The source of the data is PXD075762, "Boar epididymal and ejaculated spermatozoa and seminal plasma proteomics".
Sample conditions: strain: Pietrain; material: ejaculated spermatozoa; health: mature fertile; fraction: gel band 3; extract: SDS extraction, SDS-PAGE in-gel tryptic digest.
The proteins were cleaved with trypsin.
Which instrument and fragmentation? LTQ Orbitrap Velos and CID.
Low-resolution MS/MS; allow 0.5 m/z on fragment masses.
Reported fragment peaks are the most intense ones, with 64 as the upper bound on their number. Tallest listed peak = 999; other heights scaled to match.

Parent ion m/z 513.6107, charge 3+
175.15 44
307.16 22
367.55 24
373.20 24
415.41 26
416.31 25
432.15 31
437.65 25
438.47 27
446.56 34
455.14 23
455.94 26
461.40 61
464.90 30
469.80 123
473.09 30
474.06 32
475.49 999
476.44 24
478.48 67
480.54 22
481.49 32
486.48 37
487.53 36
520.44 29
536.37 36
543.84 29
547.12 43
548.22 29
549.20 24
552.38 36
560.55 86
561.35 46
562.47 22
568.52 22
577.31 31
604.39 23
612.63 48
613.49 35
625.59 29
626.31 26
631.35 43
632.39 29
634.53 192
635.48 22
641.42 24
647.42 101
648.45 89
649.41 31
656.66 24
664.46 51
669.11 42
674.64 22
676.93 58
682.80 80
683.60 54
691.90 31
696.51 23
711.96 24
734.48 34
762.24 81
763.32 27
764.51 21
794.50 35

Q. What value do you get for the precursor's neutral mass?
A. With 1.00728 as the proton mass, (m/z − 1.00728) × 3 = 1537.810 Da.

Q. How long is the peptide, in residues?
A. The peptide has 12 residues.

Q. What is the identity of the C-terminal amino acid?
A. That is arginine (R).

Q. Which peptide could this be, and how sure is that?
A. DRFTQNLSVFRR
P(correct): 0.99

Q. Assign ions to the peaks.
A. 175.15: y1; 478.48: y3; 664.46: y5; 634.53: y10++; 475.49: y11+++; 520.44: b4; 762.24: b6; 647.42: y5-NH3; 560.55: y4-NH3 or y9++; 763.32: b6 isotope

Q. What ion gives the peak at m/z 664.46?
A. You are looking at y5 at m/z 664.46, which corresponds to the last 5 residues (SVFRR), charge 1+.